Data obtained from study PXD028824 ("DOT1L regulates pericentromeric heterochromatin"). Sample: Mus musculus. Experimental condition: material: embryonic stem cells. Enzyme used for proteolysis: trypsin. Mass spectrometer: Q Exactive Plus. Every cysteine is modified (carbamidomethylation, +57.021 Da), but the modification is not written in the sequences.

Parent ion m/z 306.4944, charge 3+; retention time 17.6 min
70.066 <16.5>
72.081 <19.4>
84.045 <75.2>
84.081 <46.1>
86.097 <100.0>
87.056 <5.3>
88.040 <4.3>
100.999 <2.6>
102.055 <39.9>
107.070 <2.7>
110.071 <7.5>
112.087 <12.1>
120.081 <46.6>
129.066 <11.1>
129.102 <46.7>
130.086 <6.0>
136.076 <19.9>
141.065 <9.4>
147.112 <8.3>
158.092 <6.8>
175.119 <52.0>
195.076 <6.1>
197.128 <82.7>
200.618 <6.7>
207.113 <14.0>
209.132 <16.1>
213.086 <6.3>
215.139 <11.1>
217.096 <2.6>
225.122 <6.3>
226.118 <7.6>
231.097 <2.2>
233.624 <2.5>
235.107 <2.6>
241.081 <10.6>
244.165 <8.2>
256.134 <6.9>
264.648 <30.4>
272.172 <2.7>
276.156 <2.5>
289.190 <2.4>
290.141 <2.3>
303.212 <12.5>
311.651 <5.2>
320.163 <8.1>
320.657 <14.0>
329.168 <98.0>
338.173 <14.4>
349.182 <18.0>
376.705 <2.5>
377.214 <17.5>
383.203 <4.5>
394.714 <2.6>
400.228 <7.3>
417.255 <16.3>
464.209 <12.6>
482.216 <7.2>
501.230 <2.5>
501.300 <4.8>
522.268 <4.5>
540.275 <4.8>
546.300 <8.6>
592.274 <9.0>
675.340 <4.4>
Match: ELEENKR
Match confidence: confident
Not ruled out: nothing close
PTMs: none
Precursor mass error: -0.0 ppm
Intensity explained: 55%
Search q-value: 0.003
Source protein: Microfibrillar-associated protein 1A (Mfap1a, C0HKD8)
Measured neutral mass: 916.461 Da
Identified fragments:
175.119 → y1
303.212 → y2
417.255 → y3
209.132 → y3^2
546.300 → y4
675.340 → y5
338.173 → y5^2
394.714 → y6^2
158.092 → y1-NH3
400.228 → y3-NH3
200.618 → y3-NH3^2
264.648 → y4-H2O^2
329.168 → y5-H2O^2
225.122 → b2-H2O
102.055 → a1
215.139 → a2
501.230 → internal EENK
84.045 → immonium E-H2O
84.081 → immonium K-NH3
86.097 → immonium L/I
87.056 → immonium N
112.087 → immonium R-NH3